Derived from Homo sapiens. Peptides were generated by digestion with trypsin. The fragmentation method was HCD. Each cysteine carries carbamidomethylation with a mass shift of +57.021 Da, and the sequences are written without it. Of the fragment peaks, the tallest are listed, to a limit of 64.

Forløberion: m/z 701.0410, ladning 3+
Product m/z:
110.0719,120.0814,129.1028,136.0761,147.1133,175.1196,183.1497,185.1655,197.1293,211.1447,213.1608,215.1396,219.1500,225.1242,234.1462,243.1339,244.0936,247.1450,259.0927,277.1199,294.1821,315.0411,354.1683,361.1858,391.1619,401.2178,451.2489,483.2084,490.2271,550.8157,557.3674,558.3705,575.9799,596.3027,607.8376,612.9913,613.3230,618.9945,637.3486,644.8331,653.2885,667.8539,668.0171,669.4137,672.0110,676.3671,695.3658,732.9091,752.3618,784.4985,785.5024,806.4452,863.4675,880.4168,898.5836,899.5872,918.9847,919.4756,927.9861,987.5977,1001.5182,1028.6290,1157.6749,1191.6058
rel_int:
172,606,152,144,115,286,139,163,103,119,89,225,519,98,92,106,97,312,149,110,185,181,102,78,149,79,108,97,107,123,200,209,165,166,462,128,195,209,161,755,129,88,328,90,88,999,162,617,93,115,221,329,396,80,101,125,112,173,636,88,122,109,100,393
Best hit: VFENFLHNSIFVPRPER, probability 99%
Modifications: none; Chemical formula: C98H145N27O25; Theoretical neutral mass: 2100.0905 Da; Precursor error: +5.1 ppm; Share of listed intensity explained: 57%; Residues whose order the peaks leave open: S9-R14, P15-E16
Peak labels:
| m/z | ion |
|---|---|
| 110.07 | imm. H |
| 120.08 | imm. F |
| 175.12 | y1 |
| 197.13 | internal VP |
| 219.15 | a2 |
| 244.09 | internal EN |
| 247.15 | b2 |
| 277.12 | internal FE |
| 391.16 | internal FEN |
| 401.22 | y3 |
| 490.23 | b4 |
| 550.82 | y9^2 |
| 575.98 | y14^3 |
| 607.84 | y10^2 |
| 618.99 | y15^3 |
| 637.35 | y5-NH3 |
| 667.85 | y11-NH3^2 |
| 668.02 | y16^3 |
| 676.37 | y11^2 |
| 695.37 | prec-NH3^3 |
| 732.91 | y12^2 |
| 806.45 | y13^2 |
| 863.47 | y14^2 |
| 918.98 | y15-H2O^2 |
| 919.48 | y15-NH3^2 |
| 927.99 | y15^2 |
| 1001.52 | y16^2 |